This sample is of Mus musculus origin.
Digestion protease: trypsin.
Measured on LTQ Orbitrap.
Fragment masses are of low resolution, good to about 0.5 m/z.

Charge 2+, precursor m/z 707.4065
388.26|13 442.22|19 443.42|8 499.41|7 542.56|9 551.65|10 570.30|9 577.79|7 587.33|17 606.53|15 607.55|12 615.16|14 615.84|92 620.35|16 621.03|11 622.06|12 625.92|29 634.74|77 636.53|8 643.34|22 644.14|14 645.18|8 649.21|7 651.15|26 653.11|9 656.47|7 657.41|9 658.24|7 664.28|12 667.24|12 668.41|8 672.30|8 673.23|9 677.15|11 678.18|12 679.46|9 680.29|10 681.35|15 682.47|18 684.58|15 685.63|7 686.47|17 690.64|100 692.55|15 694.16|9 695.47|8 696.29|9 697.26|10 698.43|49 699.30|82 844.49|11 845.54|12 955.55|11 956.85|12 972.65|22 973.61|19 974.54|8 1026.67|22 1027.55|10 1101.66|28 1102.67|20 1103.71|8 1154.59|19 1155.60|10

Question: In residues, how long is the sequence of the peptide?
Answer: The peptide has 12 residues.

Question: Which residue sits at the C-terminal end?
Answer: K (lysine).

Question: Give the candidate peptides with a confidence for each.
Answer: LAKEQEQAQKLK
Estimated probability: 0.99

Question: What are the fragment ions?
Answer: 615.84 is y10²⁺; 699.30 is b6; 634.74 is b11²⁺; 698.43 is precursor-H2O²⁺; 1101.66 is y9; 972.65 is y8; 1102.67 is y9+i; 442.22 is b4; 1154.59 is b10; 587.33 is y5; 681.35 is b6-H2O; 388.26 is y3; 955.55 is y8-NH3; 844.49 is y7; 1155.60 is b10+i; 570.30 is b5; 577.79 is b10²⁺; 499.41 is y4-NH3

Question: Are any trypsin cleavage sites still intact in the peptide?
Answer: Missed cleavage count: 2; located after K3 and K10.

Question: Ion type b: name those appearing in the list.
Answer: b4, b5, b6, b10 and b11.

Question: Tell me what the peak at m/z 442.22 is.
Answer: The annotation at m/z 442.22 is b4, which stands for the first 4 residues (LAKE), charge 1+.